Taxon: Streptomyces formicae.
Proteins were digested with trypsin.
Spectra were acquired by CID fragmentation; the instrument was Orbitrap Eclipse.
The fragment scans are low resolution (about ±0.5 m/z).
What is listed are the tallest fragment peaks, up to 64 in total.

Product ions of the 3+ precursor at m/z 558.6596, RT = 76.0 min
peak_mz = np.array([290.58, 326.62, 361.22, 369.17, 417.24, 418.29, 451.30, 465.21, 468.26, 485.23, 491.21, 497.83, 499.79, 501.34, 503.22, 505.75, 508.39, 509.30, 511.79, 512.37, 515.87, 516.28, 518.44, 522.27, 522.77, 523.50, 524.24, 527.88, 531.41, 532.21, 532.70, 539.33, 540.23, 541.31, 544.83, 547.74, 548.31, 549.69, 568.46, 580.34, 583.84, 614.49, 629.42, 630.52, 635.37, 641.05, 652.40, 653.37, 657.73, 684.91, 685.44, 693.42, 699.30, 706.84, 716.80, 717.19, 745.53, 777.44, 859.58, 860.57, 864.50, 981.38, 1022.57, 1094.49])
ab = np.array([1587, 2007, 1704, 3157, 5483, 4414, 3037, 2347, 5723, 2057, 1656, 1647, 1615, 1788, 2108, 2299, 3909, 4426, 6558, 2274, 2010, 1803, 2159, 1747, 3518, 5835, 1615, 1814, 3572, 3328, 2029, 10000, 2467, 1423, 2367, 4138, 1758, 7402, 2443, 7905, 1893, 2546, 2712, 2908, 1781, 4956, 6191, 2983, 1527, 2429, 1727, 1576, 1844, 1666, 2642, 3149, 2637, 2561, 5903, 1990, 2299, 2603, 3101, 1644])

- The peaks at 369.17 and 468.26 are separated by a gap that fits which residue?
  Observed 99.09, residue mass 99.07, matched to valine (V).

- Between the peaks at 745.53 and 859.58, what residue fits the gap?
  Subtraction gives 114.05, which matches the residue mass of asparagine (N) (114.04).

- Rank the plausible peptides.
  [+304.2071]-LIVDNYLAVHGR
Probability: 99%

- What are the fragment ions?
  y3 +HGR = 369.17, y4 +V = 468.26, y5 +A = 539.33, y6 +L = 652.40, y6²⁺ = 326.62, y8²⁺ +NY = 465.21, y9²⁺ +D = 522.77, b2 +[+304.2071]-LI = 531.41, b3 +V = 630.52, b4 +D = 745.53, b5 +N = 859.58, b6 +Y = 1022.57, b6²⁺ = 511.79, b7²⁺ +L = 568.46, y5-NH3 = 522.27, y6-NH3 = 635.37, y5 iso1 = 540.23, b5 iso1 = 860.57

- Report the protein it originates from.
  Oxygenase (Secreted protein) (KY5_0486c, A0A291Q1Y9), residues 289 to 300.

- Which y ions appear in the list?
  y3, y4, y5, y6, y8 and y9.